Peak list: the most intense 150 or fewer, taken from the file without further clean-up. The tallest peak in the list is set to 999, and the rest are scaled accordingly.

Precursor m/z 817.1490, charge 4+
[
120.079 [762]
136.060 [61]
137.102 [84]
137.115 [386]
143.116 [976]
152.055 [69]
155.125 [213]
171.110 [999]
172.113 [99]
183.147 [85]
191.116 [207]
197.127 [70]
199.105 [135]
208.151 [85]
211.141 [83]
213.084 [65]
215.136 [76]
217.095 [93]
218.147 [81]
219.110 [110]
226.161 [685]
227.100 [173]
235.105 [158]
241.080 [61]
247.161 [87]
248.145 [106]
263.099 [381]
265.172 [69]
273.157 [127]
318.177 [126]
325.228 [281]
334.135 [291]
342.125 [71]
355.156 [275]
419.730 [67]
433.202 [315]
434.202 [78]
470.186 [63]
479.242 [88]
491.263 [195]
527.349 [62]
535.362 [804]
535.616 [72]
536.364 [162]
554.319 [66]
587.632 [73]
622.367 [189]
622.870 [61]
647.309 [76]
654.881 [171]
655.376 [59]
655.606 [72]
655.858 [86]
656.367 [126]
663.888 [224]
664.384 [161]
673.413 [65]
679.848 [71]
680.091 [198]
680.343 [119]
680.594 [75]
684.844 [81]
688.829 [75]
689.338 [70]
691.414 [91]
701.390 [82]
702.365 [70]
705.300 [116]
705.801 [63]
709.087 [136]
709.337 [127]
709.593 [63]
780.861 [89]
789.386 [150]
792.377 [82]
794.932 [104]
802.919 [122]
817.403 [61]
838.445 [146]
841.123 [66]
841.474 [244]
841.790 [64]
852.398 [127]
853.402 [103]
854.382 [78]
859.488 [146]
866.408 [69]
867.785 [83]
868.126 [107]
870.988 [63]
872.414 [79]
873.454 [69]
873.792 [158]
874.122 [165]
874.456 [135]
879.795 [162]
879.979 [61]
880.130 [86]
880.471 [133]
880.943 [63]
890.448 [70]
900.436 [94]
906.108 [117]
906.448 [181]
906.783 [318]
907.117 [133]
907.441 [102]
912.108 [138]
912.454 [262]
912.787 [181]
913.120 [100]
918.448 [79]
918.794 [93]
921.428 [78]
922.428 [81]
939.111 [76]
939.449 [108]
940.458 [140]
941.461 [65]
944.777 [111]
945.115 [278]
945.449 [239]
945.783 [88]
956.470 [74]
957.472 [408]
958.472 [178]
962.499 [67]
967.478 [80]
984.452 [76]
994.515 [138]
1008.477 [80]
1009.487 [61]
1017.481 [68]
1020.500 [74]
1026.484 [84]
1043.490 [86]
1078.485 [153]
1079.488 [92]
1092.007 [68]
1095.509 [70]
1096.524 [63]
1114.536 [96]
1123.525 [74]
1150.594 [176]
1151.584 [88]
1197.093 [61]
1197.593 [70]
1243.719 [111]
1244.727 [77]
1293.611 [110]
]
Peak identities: no ion series assigned
Possible identities: unknown

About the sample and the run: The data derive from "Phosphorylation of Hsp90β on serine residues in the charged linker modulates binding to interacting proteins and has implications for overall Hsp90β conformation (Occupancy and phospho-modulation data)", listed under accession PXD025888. The sample derives from Homo sapiens. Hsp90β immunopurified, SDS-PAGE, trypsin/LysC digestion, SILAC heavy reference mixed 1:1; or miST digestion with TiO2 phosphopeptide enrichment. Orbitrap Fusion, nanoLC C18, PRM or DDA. For these measurements the instrument was Orbitrap Fusion.